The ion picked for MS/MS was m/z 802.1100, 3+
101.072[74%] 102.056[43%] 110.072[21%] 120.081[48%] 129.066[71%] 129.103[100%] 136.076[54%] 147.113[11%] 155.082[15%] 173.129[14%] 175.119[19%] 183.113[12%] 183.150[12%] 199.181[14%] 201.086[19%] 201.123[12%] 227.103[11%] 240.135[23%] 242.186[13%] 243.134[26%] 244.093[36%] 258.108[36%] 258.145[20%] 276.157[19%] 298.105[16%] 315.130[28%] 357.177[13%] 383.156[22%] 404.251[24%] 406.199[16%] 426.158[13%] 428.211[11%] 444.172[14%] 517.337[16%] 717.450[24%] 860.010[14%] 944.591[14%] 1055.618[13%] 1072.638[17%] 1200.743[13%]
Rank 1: GAEADQIIEYLKQQVSLLKEK picked at isotope +1 (0.90)
Modifications: none | Elemental formula: C107H179N27O35 | Calculated monoisotopic mass: 2402.3057 Da | Bonds covered: 12 of 20 | From protein: Aminoacyl tRNA synthase complex-interacting multifunctional protein 1 (AIMP1, Q12904) | Location: 15-35 | Taxon: Homo sapiens | Observed mass: 2403.308 Da (M+1 peak)
Identified fragments: y1 (147.113), y2 (276.157), y3 (404.251), y4 (517.337), y6 (717.450), y8 (944.591), y9 (1072.638), y10 (1200.743), y14^2 (860.010), b2 (129.066), b3 (258.108), b5 (444.172), y1-H2O (129.103), y2-H2O (258.145), y9-NH3 (1055.618), b5-H2O (426.158), a2 (101.072), internal SL-CO (173.129), internal SL-H2O (183.113), internal AE (201.086), internal SL (201.123), internal LK (242.186), internal IE (243.134), internal DQ (244.093), internal ADQ (315.130), internal DQI (357.177), internal IEY (406.199), imm. E (102.056), imm. Y (136.076)

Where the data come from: organism=Homo sapiens. Cleaved with trypsin. Fragmentation was done with HCD.